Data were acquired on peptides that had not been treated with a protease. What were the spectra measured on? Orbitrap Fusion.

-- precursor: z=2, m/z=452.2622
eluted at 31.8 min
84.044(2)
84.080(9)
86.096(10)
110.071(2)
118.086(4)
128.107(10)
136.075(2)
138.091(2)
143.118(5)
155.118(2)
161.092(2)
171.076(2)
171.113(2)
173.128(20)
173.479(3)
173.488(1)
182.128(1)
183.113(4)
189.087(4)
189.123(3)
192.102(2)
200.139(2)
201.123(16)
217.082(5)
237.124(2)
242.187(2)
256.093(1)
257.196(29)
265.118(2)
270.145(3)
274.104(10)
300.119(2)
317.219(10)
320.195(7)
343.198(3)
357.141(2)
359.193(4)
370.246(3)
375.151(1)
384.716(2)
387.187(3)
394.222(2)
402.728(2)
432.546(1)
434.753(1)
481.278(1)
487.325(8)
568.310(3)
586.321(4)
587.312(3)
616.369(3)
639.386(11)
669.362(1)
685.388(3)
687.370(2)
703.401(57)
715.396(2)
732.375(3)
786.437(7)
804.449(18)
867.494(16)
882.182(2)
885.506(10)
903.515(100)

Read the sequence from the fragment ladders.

Precursor neutral mass is 902.510 Da (m/z 452.2622, charge state 2+).

With water plus a proton (19.018) as the starting point, the y ladder from the C-terminus reads:
y1 118.086: +99.068 = V
y2 189.123: +71.037 = A
y3 317.219: +128.096 = K
y5 487.325: +170.106 = a gap that could be A + V, or G + L/I
y6 616.369: +129.044 = E
y7 703.401: +87.032 = S
y8 804.449: +101.048 = T
Remaining mass between the last y ion and MH+: 99.07 = V

Series: b; read from: N-terminus; start: a proton (1.007):
b2 201.123: +200.116 = a gap that could be L/I + S, or T + V
b? 587.312: +386.189 = residues left unassigned
b? 715.396: +128.084 = K
b? 786.437: +71.041 = A
Interval from the last b ion to the full peptide (MH+ less H2O): 99.07 = V

Partial sequence: VTSE[170.106]KAV.

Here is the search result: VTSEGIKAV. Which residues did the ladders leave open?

- GI: calculated 170.106, observed 170.106
Whole peptide: calculated 902.507 Da, measured 902.510.

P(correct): 0.99
Annotated peaks: 84.044 [immonium E-H2O] | 84.080 [immonium K-NH3] | 86.096 [immonium L/I] | 118.086 [y1] | 171.113 [y2-H2O] | 173.128 [a2] | 183.113 [b2-H2O] | 189.123 [y2] | 201.123 [b2] | 256.093 [int. SEG-H2O] | 270.145 [b3-H2O] | 274.104 [int. SEG] | 317.219 [y3] | 343.198 [y7-H2O++] | 370.246 [int. GIKA] | 375.151 [int. TSEG] | 384.716 [b8-H2O++] | 387.187 [int. SEGI] | 402.728 [y8++] | 487.325 [y5] | 587.312 [b6] | 616.369 [y6] | 685.388 [y7-H2O] | 703.401 [y7] | 715.396 [b7] | 786.437 [b8] | 804.449 [y8] | 903.515 [precursor]